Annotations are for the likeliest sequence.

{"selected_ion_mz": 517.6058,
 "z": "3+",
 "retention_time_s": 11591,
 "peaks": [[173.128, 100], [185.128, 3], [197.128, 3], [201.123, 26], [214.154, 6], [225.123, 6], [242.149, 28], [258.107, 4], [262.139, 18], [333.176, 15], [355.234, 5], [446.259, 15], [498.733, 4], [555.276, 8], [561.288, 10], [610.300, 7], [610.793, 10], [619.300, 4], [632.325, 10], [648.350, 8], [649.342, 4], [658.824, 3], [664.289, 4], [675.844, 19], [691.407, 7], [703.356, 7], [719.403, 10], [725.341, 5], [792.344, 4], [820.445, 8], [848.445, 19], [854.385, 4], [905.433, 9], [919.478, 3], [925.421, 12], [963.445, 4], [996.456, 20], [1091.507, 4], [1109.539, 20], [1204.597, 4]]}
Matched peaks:
y2 +DK	262.139
y3 +A	333.176
y4 +L	446.259
y5 +D	561.288
y6 +A	632.325
y7 +A	703.356
y8 +E(+21.98)	854.385
y9 +A	925.421
y10 +A	996.456
y10++	498.733
y11 +L	1109.539
y11++	555.276
y12++ +Q	619.300
y13++ +L	675.844
b2 +SL	201.123
b8	848.445
b9 +A	919.478
y12-H2O++	610.300
y12-NH3++	610.793
a2	173.128
internal LA	185.128
internal LQ-CO	214.154
internal LQ	242.149
internal AAD	258.107
internal LLQ	355.234
Rank 1: SLLQLAAEAADLADK, carrying a sodium ion in place of a proton (+21.982 Da) at an undetermined site
How sure: 0.90
Protein match: Dihydrolipoyllysine-residue acetyltransferase component of pyruvate dehydrogenase complex (aceF, Q59638)
Protein's organism: Pseudomonas aeruginosa

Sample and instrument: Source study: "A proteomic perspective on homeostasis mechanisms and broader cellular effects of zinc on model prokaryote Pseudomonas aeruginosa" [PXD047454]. The specimen is from Pseudomonas aeruginosa PAO1. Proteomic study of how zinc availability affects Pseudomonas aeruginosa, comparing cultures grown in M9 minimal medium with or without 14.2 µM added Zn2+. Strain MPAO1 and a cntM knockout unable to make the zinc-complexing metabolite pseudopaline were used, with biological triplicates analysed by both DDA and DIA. Conditions of this sample: material: cells; medium: M9 minimal medium; time: 16 h (mid-log phase). The proteins had been digested by trypsin. The instrument in this experiment was Q Exactive.